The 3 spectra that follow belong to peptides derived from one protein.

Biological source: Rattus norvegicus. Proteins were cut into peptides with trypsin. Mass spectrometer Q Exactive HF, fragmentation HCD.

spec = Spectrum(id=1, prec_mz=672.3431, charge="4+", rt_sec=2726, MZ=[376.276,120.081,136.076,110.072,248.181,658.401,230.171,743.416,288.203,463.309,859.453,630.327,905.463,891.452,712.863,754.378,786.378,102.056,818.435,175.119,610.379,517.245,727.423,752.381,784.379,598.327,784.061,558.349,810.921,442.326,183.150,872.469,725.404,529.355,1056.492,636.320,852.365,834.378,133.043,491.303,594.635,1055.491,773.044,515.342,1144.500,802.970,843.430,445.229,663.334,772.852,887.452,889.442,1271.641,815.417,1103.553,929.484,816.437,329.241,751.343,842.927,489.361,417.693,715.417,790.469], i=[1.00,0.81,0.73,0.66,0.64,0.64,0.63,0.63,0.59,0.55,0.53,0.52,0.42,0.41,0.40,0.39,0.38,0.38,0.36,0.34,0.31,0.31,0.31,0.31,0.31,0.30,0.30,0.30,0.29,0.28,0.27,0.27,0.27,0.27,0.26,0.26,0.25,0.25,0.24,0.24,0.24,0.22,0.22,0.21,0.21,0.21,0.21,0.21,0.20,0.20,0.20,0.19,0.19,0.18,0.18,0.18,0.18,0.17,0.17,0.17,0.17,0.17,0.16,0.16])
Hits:
1. (tmt)-VLSEC(cam)SPLM(ox)NDIFNK(tmt)EC(cam)R, confident, 99%
Identified fragments: imm E = 102.056 | imm F = 120.081 | imm C(cam) = 133.043 | y1 = 175.119 | tag ion = 230.171 | b1 = 329.241 | b2 = 442.326 | b3 = 529.355 | y12 3+ = 594.635 | y7 2+ = 598.327 | b4 = 658.401 | y9 2+ = 712.863 | y10-CH4SO 2+ = 754.378 | y10 2+ = 786.378 | y11-CH4SO 2+ = 810.921 | b5 = 818.435 | y11 2+ = 842.927 | y11 2+ 13C = 843.430 | y12-CH4SO 2+ = 859.453 | b6-H2O = 887.452 | y12 2+ = 891.452 | b6 = 905.463

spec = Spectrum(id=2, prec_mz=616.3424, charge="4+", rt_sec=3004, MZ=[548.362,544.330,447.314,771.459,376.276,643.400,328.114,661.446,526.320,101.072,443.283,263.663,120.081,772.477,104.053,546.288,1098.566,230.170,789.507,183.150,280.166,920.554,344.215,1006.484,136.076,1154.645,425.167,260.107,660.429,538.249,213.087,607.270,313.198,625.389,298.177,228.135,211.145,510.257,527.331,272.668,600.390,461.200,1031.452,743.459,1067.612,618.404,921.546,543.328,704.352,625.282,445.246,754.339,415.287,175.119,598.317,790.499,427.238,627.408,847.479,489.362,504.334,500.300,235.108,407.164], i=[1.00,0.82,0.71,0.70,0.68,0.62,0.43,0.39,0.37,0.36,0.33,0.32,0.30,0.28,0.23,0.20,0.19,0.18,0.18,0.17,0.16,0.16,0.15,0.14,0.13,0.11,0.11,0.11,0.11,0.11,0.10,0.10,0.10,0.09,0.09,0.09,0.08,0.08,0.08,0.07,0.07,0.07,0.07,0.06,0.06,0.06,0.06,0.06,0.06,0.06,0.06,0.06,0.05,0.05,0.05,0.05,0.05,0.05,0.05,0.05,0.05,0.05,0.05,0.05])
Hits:
1. (tmt)-NVTVQPDDPISFMQLTAK(tmt), confident, 99%
Identified fragments: imm Q = 101.072 | imm M = 104.053 | imm F = 120.081 | PI-CO internal = 183.150 | PI internal = 211.145 | PD internal = 213.087 | VQ internal = 228.135 | tag ion = 230.170 | SF internal = 235.108 | MQ internal = 260.107 | PIS-H2O internal = 280.166 | PIS internal = 298.177 | PDD internal = 328.114 | b1 = 344.215 | y1 = 376.276 | a2 = 415.287 | PDDP internal = 425.167 | b2 = 443.283 | PISF internal = 445.246 | y2 = 447.314 | b3-H2O = 526.320 | PDDPI internal = 538.249 | b3 = 544.330 | y3 = 548.362 | PDDPIS internal = 625.282 | b4-H2O = 625.389 | b4 = 643.400 | y4 = 661.446 | a5 = 743.459 | b5 = 771.459 | y5-NH3 = 772.477 | y5 = 789.507 | y6 = 920.554 | y7 = 1067.612 | b8 = 1098.566 | y8 = 1154.645

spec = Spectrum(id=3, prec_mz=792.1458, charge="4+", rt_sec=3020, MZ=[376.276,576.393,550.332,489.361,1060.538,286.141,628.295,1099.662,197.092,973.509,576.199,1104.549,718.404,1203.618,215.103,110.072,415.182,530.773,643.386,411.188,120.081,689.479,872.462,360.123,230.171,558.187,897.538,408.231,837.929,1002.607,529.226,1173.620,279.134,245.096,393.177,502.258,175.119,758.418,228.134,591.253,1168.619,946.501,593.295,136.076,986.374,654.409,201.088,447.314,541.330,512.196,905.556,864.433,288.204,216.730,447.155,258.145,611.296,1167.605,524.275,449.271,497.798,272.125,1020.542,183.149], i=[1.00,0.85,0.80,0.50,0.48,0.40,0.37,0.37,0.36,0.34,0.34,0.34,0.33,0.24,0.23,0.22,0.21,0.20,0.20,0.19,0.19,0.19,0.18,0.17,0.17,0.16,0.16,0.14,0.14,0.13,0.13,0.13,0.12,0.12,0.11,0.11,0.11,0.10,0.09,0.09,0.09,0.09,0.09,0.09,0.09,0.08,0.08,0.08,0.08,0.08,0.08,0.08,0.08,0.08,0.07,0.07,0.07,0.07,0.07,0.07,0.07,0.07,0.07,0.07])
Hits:
1. (ac)-TAAENVC(cam)YTLINVPM(ox)DSEPPSEISLK(tmt), confident, 99%
Identified fragments: imm Y = 136.076 | b2-H2O = 197.092 | AE internal = 201.088 | b2 = 215.103 | IN internal = 228.134 | tag ion = 230.171 | PM(ox) internal = 245.096 | a3 = 258.145 | AAE internal = 272.125 | b3 = 286.141 | PM(ox)D internal = 360.123 | y1 = 376.276 | SEPP internal = 411.188 | b4 = 415.182 | PM(ox)DS internal = 447.155 | y2 = 489.361 | b5-NH3 = 512.196 | PPSEI internal = 524.275 | b5 = 529.226 | y8-H2O 2+ = 541.330 | y8 2+ = 550.332 | PM(ox)DSE internal = 576.199 | y3 = 576.393 | b6 = 628.295 | y4 = 689.479 | y13 2+ = 837.929 | y6 = 905.556 | y7 = 1002.607 | y8 = 1099.662
Looks chimeric with: (tmt)-M(ox)LLDPMGGIVMTNDGNAILR, charge 3, m/z 792.75; its peaks: y1 = 175.119 | y2 = 288.204 | y6 = 643.386 | b4 = 718.404 | y7 = 758.418 | y8 = 872.462 | b6 = 946.501 | y9 = 973.509 | b8 = 1060.538 | y10 = 1104.549 | b9 = 1173.620 | y11 = 1203.618

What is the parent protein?
Coatomer subunit beta (Copb1, P23514).

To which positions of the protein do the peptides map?
TAAENVCYTLINVPMDSEPPSEISLK (2-27), VLSECSPLMNDIFNKECR (619-636), NVTVQPDDPISFMQLTAK (662-679).

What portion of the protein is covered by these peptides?
In residues: 62 of 953, or 7%.